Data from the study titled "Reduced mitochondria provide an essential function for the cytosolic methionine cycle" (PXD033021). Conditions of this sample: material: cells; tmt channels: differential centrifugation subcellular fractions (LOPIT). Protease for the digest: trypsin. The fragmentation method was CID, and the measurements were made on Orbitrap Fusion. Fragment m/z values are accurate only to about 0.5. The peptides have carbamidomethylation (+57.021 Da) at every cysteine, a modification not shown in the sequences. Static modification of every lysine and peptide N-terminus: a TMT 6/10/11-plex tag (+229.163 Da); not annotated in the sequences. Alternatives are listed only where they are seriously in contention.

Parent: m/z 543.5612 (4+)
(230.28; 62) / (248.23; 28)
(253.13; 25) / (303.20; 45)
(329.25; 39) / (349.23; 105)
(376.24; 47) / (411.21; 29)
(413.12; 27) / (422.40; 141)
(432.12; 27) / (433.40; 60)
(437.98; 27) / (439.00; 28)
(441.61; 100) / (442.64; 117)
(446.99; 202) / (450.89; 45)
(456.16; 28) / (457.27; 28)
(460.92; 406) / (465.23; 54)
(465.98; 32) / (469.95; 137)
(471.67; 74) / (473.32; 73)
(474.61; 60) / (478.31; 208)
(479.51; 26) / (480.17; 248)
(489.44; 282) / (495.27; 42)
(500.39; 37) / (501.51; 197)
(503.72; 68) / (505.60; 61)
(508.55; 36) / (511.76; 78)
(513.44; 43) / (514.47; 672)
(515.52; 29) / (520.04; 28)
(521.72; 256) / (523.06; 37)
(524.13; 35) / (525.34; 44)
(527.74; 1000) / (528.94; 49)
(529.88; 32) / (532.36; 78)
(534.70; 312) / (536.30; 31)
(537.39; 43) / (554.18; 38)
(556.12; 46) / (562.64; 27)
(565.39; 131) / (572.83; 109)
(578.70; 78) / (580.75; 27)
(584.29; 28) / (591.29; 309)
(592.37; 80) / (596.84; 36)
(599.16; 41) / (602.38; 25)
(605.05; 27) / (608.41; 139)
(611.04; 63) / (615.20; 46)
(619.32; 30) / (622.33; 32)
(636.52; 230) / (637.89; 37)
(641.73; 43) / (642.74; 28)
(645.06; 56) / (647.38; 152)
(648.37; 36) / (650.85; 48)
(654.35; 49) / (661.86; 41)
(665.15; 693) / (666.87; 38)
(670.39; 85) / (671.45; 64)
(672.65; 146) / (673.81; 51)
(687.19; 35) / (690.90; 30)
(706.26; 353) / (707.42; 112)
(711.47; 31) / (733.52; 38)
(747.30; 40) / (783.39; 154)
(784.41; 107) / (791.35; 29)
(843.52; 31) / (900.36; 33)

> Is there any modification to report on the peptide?
No.

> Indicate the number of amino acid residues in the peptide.
15 residues.

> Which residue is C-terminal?
Arginine, R.

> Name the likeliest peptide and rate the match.
VIVEKPFGHDLESSR
Reliability: very high
Lower-ranked matches: none

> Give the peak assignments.
329.25  b1
349.23  y3
422.40  y7^2+
478.31  y4
489.44  b9^3+
501.51  y11^3+
514.47  b5^2+
527.74  b10^3+
572.83  y10^2+
591.29  y5
592.37  y5 M+1
636.52  b7^2+
665.15  b8^2+
670.39  b4
706.26  y6
707.42  y6 M+1
843.52  y7
900.36  y8

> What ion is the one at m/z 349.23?
m/z 349.23 is due to y3, that is, the last 3 residues (SSR), charge 1+.

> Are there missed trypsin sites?
No.